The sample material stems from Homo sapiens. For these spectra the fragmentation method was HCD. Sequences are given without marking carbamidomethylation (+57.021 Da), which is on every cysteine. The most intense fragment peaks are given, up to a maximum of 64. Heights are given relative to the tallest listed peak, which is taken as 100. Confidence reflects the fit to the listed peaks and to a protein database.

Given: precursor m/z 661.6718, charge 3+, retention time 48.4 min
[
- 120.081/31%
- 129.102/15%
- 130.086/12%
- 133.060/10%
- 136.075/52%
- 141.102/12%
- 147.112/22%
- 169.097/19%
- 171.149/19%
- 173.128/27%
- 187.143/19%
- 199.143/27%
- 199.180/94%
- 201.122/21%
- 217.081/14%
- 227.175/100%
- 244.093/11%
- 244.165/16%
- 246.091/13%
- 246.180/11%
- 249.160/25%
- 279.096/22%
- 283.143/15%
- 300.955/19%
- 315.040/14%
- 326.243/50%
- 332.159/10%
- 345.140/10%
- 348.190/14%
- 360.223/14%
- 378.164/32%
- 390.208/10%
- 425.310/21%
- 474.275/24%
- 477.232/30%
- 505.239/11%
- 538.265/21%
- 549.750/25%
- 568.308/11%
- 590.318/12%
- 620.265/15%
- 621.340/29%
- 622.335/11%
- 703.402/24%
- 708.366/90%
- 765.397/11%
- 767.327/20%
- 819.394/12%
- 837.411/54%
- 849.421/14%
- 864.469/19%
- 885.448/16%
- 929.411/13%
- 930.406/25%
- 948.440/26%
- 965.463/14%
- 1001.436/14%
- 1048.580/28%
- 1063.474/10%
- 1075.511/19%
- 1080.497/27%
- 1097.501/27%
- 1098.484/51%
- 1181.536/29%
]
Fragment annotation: 147.11 y1, 246.18 y2, 360.22 y3, 621.34 y5, 708.37 y6, 837.41 y7, 965.46 y8, 1080.50 y9, 1181.54 y10, 227.18 b2, 326.24 b3, 425.31 b4, 703.40 b6, 129.10 y1-H2O, 130.09 y1-NH3, 819.39 y7-H2O, 948.44 y8-NH3, 1063.47 y9-NH3, 199.18 a2, 171.15 internal VV-CO, 173.13 internal VT-CO, 199.14 internal VV, 201.12 internal VT, 217.08 internal TD, 244.09 internal DQ, 279.10 internal YD, 345.14 internal TDQ, 378.16 internal VYD, 477.23 internal VVYD, 120.08 immonium F, 136.08 immonium Y
Suggested sequence: IIVVYDVTDQESFNNVK
Confidence: confident, 99%
Modified residues: none
Formula: C89H139N21O30
Theoretical neutral mass: 1981.9997 Da
Matched intensity: 62%
Source protein: Ras-related protein Rab-1A (RAB1A, P62820)
Neutral mass: 1981.994 Da